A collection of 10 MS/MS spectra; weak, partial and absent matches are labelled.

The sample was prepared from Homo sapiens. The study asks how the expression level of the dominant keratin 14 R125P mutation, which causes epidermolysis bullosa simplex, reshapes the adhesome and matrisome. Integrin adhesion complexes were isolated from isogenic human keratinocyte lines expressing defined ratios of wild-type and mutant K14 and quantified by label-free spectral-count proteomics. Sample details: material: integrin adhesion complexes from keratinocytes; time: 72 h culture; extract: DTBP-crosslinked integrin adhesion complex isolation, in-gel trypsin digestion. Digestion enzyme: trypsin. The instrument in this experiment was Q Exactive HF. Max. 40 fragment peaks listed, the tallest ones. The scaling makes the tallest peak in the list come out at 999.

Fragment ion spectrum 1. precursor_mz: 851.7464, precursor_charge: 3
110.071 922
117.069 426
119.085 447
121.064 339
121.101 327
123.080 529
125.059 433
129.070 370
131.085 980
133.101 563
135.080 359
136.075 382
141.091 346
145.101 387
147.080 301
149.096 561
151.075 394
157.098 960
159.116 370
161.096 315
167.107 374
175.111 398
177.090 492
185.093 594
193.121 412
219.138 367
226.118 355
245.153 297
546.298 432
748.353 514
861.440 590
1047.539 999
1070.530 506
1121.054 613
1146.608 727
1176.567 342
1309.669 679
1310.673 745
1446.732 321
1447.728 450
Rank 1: unassigned

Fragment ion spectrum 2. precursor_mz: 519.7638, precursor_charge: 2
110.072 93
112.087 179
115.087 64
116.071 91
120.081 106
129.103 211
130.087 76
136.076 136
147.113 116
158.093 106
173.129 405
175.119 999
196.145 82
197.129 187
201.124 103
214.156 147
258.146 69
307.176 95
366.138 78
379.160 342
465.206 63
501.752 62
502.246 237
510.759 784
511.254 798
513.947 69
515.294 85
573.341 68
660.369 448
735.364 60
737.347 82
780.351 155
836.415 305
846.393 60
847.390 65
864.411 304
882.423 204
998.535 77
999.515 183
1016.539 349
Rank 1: QLDSIVGER with a sodium ion in place of a proton (+21.982 Da); the site is not settled (prob. 0.90)
Peak assignments:
y1	175.119
y5	573.341
y6	660.369
b3	379.160
b7	735.364
b8	864.411
y1-17	158.093
y7-17	780.351
b8-18	846.393
b8-17	847.390
a2	214.156
a8	836.415
p-18^2	510.759
p-17^2	511.254
SI-28 internal	173.129
SI internal	201.124
imm R-17	112.087

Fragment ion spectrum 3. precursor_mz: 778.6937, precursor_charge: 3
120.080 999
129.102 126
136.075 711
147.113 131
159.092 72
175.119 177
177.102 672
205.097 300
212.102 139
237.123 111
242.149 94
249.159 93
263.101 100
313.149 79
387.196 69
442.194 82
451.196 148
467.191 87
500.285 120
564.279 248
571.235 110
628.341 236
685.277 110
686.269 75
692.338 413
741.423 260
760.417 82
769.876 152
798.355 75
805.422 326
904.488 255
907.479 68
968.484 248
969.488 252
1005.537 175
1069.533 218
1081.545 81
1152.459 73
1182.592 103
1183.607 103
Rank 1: GFFDPNTEEN(deam)LTYLQLM(ox)ER (prob. 0.50); else GFFDPN(deam)TEENLTYLQLM(ox)ER (prob. 0.40)
Peak assignments for the first candidate:
y1	175.119
y3	451.196
y4	564.279
y5	692.338
y6	805.422
y7	968.484
y8	1069.533
b2	205.097
b4	467.191
y3-64	387.196
y4-64	500.285
y5-64	628.341
y6-64	741.423
y7-64	904.488
y8-64	1005.537
a2	177.102
PN internal	212.102
LQ internal	242.149
FD internal	263.101
PNT internal	313.149
PNTE internal	442.194
PNTEE internal	571.235
imm F	120.080
imm Y	136.075
y7 iso1	969.488

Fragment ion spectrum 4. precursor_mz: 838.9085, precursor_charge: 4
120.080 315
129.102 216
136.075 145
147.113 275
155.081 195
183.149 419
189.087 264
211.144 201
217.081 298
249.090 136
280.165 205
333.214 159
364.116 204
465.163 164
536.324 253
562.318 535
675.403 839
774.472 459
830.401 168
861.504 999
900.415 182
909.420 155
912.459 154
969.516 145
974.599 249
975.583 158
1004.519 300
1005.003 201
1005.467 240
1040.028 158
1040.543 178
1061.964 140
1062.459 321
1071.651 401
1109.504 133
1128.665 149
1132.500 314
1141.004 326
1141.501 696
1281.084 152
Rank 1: SEM(ox)TPEELQKREEEEFN(deam)TGPLSVLTQSVK (prob. 0.45); else SEM(ox)TPEELQ(deam)KREEEEFNTGPLSVLTQSVK (prob. 0.20); else SEM(ox)TPEELQKREEEEFNTGPLSVLTQSVK as its M+1 isotope (prob. 0.05); else none of these (prob. 0.30)
Peak assignments for the first candidate:
y1	147.113
y3	333.214
y5	562.318
y6	675.403
y7	774.472
y8	861.504
y9	974.599
y10	1071.651
y10^2	536.324
y11	1128.665
b2	217.081
b3	364.116
b4	465.163
b17^2	1062.459
b19^2	1141.501
y1-18	129.102
b19-18^2	1132.500
b22-18^2	1281.084
a2	189.087
GP internal	155.081
PL-28 internal	183.149
PL internal	211.144
M(ox)T internal	249.090
imm F	120.080

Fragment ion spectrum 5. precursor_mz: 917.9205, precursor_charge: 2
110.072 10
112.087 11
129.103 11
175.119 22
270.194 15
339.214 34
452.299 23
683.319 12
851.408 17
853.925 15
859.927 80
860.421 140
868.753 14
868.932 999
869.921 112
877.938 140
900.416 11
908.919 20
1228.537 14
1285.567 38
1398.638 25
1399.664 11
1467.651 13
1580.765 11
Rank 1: RIS(ph)IGGGSC(cam)AISGGYGSR (prob. 0.90)
Order taken from the database: R1-I2, G6-I11, S12-S17
Peak assignments:
y1	175.119
y7	683.319
y13	1228.537
y14	1285.567
y15	1398.638
b2	270.194
y16-98	1467.651
y17-98	1580.765
b3-98	339.214
b4-98	452.299
p-98^2	868.932
p-18^2	908.919
imm R-17	112.087

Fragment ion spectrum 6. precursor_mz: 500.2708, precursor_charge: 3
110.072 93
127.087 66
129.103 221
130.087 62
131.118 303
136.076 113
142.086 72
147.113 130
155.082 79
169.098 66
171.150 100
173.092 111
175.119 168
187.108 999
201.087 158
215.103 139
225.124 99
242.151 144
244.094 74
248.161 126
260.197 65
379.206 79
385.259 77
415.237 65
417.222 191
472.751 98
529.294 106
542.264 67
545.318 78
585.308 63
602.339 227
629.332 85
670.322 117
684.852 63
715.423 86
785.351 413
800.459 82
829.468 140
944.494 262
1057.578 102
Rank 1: LQAEIDNIK(cam)NQR (prob. 0.75); else none of these (prob. 0.25)
Peak assignments:
y1	175.119
y3	417.222
y4	602.339
y5	715.423
y6	829.468
y6^2	415.237
y7	944.494
y7^2	472.751
y8	1057.578
y8^2	529.294
y10^2	629.332
b2	242.151
y4-17	585.308
y11-17^2	684.852
b2-17	225.124

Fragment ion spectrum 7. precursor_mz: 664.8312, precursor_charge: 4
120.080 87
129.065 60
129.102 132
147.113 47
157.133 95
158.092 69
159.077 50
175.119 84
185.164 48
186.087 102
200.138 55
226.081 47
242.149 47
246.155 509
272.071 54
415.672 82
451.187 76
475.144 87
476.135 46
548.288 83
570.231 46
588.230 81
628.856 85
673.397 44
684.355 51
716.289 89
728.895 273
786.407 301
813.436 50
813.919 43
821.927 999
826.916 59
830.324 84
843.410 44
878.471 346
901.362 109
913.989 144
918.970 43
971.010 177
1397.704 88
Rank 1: QC(cam)AN(deam)LQNAIADAEQRGELALKDAR (prob. 0.25); else QC(cam)ANLQ(deam)NAIADAEQRGELALKDAR (prob. 0.10); else none of these (prob. 0.65)
Peak assignments for the first candidate:
y1	175.119
y2	246.155
y6	673.397
y11^2	628.856
y13^2	728.895
y14^2	786.407
y15^2	821.927
y15^3	548.288
y16^2	878.471
y17^2	913.989
y18^2	971.010
y1-17	158.092
b2-17	272.071
b5-18	570.231
NA internal	186.087
LQ internal	242.149

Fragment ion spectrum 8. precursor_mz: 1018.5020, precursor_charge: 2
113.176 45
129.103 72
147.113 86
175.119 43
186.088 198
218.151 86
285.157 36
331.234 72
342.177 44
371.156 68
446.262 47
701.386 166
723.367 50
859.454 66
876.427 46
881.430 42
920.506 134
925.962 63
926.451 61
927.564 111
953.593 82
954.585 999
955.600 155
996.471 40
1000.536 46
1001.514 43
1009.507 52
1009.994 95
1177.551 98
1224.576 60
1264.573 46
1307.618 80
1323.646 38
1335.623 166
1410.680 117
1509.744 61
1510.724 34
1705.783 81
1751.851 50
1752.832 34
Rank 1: GQVGGQVSVEVDSAPGTDLAK with a sodium ion in place of a proton (+21.982 Da); the site is not settled (prob. 0.90)
Peak assignments:
y1	147.113
y2	218.151
y3	331.234
y4	446.262
y7	701.386
y9	859.454
y10	996.471
y12	1224.576
y13	1323.646
y14	1410.680
y15	1509.744
y18	1751.851
y18^2	876.427
y19^2	925.962
b2	186.088
b3	285.157
b4	342.177
b12	1177.551
b13	1264.573
b14	1335.623
b18	1705.783
y1-18	129.103
a14	1307.618
p-18^2	1009.507
p-17^2	1009.994
PGTD internal	371.156

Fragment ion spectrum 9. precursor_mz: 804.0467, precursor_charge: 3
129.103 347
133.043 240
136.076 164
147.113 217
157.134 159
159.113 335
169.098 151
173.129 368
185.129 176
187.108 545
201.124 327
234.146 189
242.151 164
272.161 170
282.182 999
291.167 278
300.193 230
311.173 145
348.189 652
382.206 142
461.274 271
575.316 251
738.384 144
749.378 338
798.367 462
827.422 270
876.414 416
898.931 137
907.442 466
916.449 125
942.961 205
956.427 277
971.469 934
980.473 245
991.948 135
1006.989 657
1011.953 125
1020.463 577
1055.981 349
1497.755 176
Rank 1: VSLAGAC(cam)GVGGYGSRS(ph)LYNLGGSK (prob. 0.50); else VSLAGAC(cam)GVGGYGS(ph)RSLYNLGGSK (prob. 0.45)
Peak assignments for the first candidate:
y1	147.113
y2	234.146
y3	291.167
y4	348.189
y5	461.274
y6	575.316
y7	738.384
y15^2	798.367
y17^2	876.414
y18^2	956.427
y19^2	991.948
y20^2	1020.463
y21^2	1055.981
b2	187.108
b3	300.193
y1-18	129.103
y15-98	1497.755
y15-98^2	749.378
y17-98^2	827.422
y18-98^2	907.442
y19-98^2	942.961
y20-98^2	971.469
y20-17^2	1011.953
y21-98^2	1006.989
b2-18	169.098
b3-18	282.182
a2	159.113
LA-28 internal	157.134
SL-28 internal	173.129
LA internal	185.129
SL internal	201.124
LAG internal	242.151
SLA internal	272.161
imm C(cam)	133.043
imm Y	136.076

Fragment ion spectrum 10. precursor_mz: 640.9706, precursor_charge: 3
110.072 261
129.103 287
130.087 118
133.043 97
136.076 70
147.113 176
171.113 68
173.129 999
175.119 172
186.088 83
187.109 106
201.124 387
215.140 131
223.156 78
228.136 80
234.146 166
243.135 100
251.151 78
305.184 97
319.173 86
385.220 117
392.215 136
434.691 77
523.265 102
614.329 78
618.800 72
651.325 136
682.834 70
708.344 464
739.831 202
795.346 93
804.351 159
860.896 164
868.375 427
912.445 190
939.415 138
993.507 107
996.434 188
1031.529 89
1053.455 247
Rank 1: unidentified